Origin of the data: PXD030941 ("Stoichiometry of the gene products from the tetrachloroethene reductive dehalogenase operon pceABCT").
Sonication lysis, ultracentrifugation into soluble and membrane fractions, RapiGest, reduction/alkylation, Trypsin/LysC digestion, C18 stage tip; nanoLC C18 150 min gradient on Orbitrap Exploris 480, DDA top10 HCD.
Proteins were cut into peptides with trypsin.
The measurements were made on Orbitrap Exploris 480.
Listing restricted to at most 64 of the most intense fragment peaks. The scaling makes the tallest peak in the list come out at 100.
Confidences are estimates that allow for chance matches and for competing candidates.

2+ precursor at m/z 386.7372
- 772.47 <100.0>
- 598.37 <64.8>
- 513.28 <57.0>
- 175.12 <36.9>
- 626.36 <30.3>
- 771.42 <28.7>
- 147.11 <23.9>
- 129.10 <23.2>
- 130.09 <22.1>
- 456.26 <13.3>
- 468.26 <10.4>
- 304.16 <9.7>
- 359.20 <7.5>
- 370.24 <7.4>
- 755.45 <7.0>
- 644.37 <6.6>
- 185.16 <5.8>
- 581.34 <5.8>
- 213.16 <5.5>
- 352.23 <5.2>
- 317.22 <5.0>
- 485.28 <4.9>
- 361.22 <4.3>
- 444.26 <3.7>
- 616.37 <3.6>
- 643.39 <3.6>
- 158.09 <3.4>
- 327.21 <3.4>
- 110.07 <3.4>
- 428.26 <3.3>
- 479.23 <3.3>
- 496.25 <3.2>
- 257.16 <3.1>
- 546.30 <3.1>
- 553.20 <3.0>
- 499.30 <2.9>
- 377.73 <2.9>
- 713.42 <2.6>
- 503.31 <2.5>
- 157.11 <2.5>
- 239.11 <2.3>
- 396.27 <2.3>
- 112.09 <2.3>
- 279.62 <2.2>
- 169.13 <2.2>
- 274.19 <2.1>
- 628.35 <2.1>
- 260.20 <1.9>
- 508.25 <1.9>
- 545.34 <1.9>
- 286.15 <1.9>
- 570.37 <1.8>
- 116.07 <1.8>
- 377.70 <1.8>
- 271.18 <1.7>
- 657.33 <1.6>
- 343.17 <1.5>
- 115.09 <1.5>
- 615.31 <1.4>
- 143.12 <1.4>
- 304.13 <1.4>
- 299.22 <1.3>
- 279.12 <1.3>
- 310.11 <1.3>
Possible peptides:
1. RAVEGLK	confident, 99%
Molecular formula: C33H61N11O10
Monoisotopic mass: 771.4603 Da
Precursor mass error: -0.6 ppm
Bonds covered: 4 of 6
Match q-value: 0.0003
Ion assignments: y1 at 147.11, y2 at 260.20, y3 at 317.22, b3 at 327.21, b4 at 456.26, b5 at 513.28, b6 at 626.36, y1-H2O at 129.10, y1-NH3 at 130.09, b5-NH3 at 496.25, a3 at 299.22, a4 at 428.26, a5 at 485.28, a6 at 598.37, parent-H2O++ at 377.73, parent at 772.47, immonium R-NH3 at 112.09